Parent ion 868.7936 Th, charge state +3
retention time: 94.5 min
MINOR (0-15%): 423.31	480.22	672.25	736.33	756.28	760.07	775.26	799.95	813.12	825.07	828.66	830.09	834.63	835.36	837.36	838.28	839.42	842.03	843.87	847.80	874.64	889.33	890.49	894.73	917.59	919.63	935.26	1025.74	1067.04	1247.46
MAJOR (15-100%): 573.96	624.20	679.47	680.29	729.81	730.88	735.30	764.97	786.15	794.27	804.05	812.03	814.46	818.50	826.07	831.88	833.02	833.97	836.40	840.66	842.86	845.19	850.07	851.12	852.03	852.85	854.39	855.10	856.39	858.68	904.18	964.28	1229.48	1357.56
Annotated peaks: 851.12 -> y(16)++ | 679.47 -> y(13)++ | 729.81 -> y(14)++ | 735.30 -> y(7) | 836.40 -> b(15)++ | 964.28 -> b(18)++ | 672.25 -> b(6)-H2O | 1247.46 -> b(11) | 423.31 -> y(3) | 480.22 -> y(4) | 834.63 -> y(8) | 736.33 -> y(7) iso1
What it could be:
- ETC(cam)EAVTIIETPPMVVVGVVGYLK [very likely]
Modifications: carbamidomethylation on C3
Elemental formula: C117H194N26O36S2
Calculated mass: 2603.3590 Da
Precursor error: -0.0 ppm
Backbone bonds with an ion: 9 of 23
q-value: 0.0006
Order not fixed by the main ion series: E1-I8, I9-E10, P12-V15, Y22-K24

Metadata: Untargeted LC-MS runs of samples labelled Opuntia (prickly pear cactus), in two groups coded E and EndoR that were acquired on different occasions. For digestion, trypsin was used. Fragmentation method: CID. The fragment scans are low resolution (about ±0.5 m/z).